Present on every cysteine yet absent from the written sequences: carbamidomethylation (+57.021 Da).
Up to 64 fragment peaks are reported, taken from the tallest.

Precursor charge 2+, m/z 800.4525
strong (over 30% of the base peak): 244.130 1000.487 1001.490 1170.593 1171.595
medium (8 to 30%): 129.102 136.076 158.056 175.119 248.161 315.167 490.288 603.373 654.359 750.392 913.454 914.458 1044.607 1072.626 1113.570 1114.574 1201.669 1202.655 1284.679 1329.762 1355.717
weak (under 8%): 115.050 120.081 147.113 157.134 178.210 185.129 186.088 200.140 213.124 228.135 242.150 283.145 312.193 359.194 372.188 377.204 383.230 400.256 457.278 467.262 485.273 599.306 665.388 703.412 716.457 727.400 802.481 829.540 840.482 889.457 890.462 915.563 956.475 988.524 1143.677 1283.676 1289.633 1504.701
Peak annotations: none
Hits: no confident match
Observed mass: 1598.890 Da

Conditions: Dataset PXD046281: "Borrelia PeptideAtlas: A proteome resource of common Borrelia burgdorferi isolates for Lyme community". Organism: Borreliella burgdorferi. Sample details: run type: fraction series; strain: B31-5A4; extract: total proteome, high pH reversed-phase fractionation; fraction: fraction 11.